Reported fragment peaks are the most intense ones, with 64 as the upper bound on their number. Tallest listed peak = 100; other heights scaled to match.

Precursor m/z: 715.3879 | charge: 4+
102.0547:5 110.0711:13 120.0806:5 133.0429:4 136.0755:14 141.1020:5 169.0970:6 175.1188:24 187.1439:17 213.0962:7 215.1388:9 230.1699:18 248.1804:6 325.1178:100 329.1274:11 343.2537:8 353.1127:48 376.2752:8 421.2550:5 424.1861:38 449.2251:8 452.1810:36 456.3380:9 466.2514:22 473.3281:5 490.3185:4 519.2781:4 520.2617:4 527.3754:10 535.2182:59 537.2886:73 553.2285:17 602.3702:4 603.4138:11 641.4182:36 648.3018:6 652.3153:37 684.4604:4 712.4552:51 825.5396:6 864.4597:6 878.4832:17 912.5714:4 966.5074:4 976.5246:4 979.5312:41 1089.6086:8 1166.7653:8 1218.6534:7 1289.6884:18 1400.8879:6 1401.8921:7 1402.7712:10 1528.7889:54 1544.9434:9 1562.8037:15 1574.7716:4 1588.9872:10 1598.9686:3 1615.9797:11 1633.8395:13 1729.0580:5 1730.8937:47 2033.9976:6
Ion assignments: 175.1188 y1 | 603.4138 y3 | 976.5246 y6 | 1089.6086 y7 | 1218.6534 y8 | 1289.6884 y9 | 1402.7712 y10 | 1562.8037 y11 | 1633.8395 y12 | 1730.8937 y13 | 2033.9976 y16 | 343.2537 b1 | 456.3380 b2 | 527.3754 b3 | 641.4182 b4 | 712.4552 b5 | 825.5396 b6 | 912.5714 b7 | 684.4604 a5 | 329.1274 int PAC[Carbamidomethyl] | 102.0547 E immonium | 133.0429 C(cam) immonium | 230.1699 tag ion
Likeliest peptide: [TMT6plex]-IIANALSSEPAC[Carbamidomethyl]LAEIEEDK[TMT6plex]AR
Conf.: confident, 99%
Mods: a TMT 6/10/11-plex tag on the N-terminus, carbamidomethylation on C12 and a TMT 6/10/11-plex tag on K20 | Chemical formula: C117[13C]8H210N30[15N]2O41S | Theoretical neutral mass: 2857.5261 Da | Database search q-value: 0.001 | From protein: DNA-dependent protein kinase catalytic subunit (PRKDC, P78527) | Taxon: Homo sapiens | Precursor neutral mass: 2857.522 Da

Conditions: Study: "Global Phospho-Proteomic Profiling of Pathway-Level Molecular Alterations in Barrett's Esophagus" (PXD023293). The sample was sourced from Homo sapiens. Conditions of this sample: material: esophageal biopsy; multiplexed: Barrett's esophagus, paired adjacent normal and non-Barrett's control biopsies. Peptides were produced with trypsin as the protease. Which instrument? Q Exactive HF-X. The software merged each recognised isotope cluster into one peak at charge 1.